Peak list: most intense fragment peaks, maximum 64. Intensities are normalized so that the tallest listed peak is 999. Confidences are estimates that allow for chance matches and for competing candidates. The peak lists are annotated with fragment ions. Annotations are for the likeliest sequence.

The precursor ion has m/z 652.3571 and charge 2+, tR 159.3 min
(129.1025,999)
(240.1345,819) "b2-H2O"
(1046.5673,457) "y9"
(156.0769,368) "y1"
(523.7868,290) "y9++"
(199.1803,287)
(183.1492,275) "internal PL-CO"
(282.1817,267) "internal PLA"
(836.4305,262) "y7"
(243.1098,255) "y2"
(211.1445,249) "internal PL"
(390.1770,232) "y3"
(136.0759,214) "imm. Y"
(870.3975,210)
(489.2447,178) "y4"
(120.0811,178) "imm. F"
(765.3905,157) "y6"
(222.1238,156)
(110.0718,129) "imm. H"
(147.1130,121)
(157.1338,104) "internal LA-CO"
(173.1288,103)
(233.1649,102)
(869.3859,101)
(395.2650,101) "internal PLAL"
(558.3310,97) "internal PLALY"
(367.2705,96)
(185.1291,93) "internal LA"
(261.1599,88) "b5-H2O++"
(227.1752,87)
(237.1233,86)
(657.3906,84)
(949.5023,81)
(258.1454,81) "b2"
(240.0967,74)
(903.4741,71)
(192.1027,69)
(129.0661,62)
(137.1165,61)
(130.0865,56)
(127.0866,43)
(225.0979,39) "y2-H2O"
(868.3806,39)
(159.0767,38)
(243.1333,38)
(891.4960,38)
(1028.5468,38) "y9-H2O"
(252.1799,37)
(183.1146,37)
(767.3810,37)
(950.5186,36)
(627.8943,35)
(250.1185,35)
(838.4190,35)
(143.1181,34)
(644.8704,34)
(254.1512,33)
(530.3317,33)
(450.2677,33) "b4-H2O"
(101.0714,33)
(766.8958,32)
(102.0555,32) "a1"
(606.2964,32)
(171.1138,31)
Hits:
1) EKPLALYVFSH (confident, 99%)
Mods: none; Calculated mass: 1302.6972 Da; Matched intensity: 58%; Bonds covered: 7 of 10; Taxon: Homo sapiens; Order not fixed by the main ion series: E1-K2, P3-L4, L6-Y7

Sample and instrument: The biological material was derived from Homo sapiens. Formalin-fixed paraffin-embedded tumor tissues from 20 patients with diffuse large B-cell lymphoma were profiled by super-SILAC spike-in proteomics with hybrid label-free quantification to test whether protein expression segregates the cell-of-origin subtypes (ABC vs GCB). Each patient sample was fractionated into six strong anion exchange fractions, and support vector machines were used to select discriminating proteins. Recorded for this sample: material: formalin-fixed paraffin-embedded tumor tissue; clinical group: diffuse large B-cell lymphoma; mixed: patient tumor and super-SILAC cell line standard; extract: tryptic peptides, strong anion exchange fractionation. Fragmentation was carried out by HCD.